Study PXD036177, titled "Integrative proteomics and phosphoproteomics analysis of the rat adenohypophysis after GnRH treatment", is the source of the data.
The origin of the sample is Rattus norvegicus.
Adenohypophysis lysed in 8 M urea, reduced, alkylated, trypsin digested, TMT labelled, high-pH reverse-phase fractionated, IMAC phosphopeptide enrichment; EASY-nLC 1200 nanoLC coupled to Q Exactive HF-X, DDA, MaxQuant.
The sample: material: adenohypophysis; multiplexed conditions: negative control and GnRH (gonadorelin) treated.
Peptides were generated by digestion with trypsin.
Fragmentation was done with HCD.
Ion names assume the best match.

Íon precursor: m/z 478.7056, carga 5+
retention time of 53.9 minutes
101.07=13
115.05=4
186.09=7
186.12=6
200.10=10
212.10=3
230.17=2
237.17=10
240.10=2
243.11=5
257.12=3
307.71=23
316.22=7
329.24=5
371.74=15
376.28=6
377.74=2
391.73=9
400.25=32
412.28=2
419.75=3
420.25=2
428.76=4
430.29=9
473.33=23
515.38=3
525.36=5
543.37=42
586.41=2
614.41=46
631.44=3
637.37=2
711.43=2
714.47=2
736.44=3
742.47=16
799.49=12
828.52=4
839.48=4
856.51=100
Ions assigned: [(856.51, "b7"), (614.41, "b4"), (543.37, "b3"), (473.33, "y2"), (742.47, "b5"), (101.07, "imm(Q)"), (799.49, "b6"), (200.10, "int AQ"), (237.17, "y2(2+)"), (430.29, "b2"), (186.09, "int QG"), (376.28, "y1"), (525.36, "b3-H2O"), (329.24, "b1"), (243.11, "int QGG"), (828.52, "a7"), (839.48, "b7-NH3"), (115.05, "int GG"), (515.38, "a3"), (257.12, "int AQG"), (212.10, "int PN"), (412.28, "b2-H2O"), (586.41, "y3"), (230.17, "tag ion"), (714.47, "a5")]
Putative peptide: [TMT6plex]-VTIAQGGVLPNIQAVLLPK[TMT6plex] (very high)
Calculated mass: 2388.4874 Da | Mass error: +1.8 ppm | Matched intensity: 74% | Backbone bonds with an ion: 10 of 18 | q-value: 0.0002 | Precursor neutral mass: 2388.492 Da | Residues the ladder does not order: V8-L16